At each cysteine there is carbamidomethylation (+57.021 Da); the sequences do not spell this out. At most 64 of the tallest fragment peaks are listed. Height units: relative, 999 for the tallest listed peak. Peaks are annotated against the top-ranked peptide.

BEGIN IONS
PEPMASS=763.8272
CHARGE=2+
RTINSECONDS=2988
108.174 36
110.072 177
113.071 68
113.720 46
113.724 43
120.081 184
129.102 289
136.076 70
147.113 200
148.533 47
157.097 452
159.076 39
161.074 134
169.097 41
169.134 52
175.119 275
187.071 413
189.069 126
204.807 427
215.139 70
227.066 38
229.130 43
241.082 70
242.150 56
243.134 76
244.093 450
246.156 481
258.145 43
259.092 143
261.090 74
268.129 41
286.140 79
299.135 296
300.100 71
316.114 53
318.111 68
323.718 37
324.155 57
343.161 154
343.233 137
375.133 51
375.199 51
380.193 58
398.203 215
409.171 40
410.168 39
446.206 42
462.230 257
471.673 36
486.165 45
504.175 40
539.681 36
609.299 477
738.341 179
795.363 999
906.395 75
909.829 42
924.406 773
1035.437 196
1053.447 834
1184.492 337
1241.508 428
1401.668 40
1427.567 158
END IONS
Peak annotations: {"175.12": "y1", "246.16": "y2", "375.20": "y3", "462.23": "y4", "609.30": "y5", "738.34": "y6", "795.36": "y7", "924.41": "y8", "1053.45": "y9", "1184.49": "y10", "1241.51": "y11", "229.13": "y2-NH3", "906.40": "y8-H2O", "1035.44": "y9-H2O", "159.08": "int(EG-CO)", "161.07": "int(GM-CO)", "187.07": "int(EG)", "189.07": "int(GM)", "241.08": "int(EE-H2O)", "259.09": "int(EE)", "261.09": "int(ME)", "300.10": "int(EGM-H2O)", "316.11": "int(EEG)", "318.11": "int(EGM)", "120.08": "imm F"}
Hits:
#1 REGMEEGEFSEAR (very likely)
Modified residues: none
Cleavages seen: 11 of 12
Source protein: Tubulin alpha chain (AK812_SmicGene40164, A0A1Q9C9D1)
Position in protein: 393-405
Measured neutral mass: 1525.640 Da

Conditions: Enzymatic digestion was performed using trypsin. Measured on Q Exactive.